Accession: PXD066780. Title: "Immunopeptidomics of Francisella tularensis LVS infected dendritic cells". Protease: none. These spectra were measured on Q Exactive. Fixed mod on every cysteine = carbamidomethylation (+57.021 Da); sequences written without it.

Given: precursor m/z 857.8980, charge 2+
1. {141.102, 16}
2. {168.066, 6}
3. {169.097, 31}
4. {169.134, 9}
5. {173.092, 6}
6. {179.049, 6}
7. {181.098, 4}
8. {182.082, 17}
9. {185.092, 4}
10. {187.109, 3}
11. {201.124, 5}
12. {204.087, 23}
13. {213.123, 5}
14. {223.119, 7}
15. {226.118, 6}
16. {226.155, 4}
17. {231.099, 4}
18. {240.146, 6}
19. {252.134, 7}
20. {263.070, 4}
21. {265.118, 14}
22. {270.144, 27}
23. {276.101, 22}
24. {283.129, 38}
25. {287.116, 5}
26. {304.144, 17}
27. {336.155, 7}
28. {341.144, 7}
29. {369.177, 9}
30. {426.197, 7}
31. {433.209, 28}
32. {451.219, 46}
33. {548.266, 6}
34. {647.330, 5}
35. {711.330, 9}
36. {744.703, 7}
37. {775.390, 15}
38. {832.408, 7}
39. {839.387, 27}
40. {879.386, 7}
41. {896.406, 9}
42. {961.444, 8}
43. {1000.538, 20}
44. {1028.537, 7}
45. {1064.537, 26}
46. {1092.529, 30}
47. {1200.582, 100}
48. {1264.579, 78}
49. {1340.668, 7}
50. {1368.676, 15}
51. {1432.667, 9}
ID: M(+15.99)RPFYQGPVGDPATY
Reliability: 0.99
Runners-up: n/a
Modifications: oxidation on M1 | Molecular formula: C78H111N19O23S | Theoretical neutral mass: 1713.7821 Da | Error: -0.4 ppm | Intensity explained: 80% | Backbone bonds with an ion: 9 of 14 | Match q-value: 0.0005 | Species: Mus musculus | Measured neutral mass: 1713.781 Da | Residues the ladder does not order: M1-R2, P3-F4, P8-V9, G10-D11, P12-A13
Peaks accounted for:
1. {141.102, 16} [internal-PA-28]
2. {168.066, 6} [unknown]
3. {169.097, 31} [internal-PA]
4. {169.134, 9} [unknown]
5. {173.092, 6} [internal-AT]
6. {179.049, 6} [unknown]
7. {181.098, 4} [unknown]
8. {182.082, 17} [y1]
9. {185.092, 4} [unknown]
10. {187.109, 3} [unknown]
11. {201.124, 5} [unknown]
12. {204.087, 23} [unknown]
13. {213.123, 5} [unknown]
14. {223.119, 7} [unknown]
15. {226.118, 6} [unknown]
16. {226.155, 4} [unknown]
17. {231.099, 4} [unknown]
18. {240.146, 6} [b2-64]
19. {252.134, 7} [internal-PAT-18]
20. {263.070, 4} [unknown]
21. {265.118, 14} [y2-18]
22. {270.144, 27} [internal-PAT]
23. {276.101, 22} [unknown]
24. {283.129, 38} [y2]
25. {287.116, 5} [b2-17]
26. {304.144, 17} [b2]
27. {336.155, 7} [y3-18]
28. {341.144, 7} [internal-GDPA]
29. {369.177, 9} [internal-PVGD]
30. {426.197, 7} [unknown]
31. {433.209, 28} [y4-18]
32. {451.219, 46} [y4]
33. {548.266, 6} [b4]
34. {647.330, 5} [b5-64]
35. {711.330, 9} [b5]
36. {744.703, 7} [unknown]
37. {775.390, 15} [b6-64]
38. {832.408, 7} [b7-64]
39. {839.387, 27} [b6]
40. {879.386, 7} [b7-17]
41. {896.406, 9} [b7]
42. {961.444, 8} [unknown]
43. {1000.538, 20} [unknown]
44. {1028.537, 7} [b9-64]
45. {1064.537, 26} [a9]
46. {1092.529, 30} [b9]
47. {1200.582, 100} [b11-64]
48. {1264.579, 78} [b11]
49. {1340.668, 7} [unknown]
50. {1368.676, 15} [b13-64]
51. {1432.667, 9} [b13]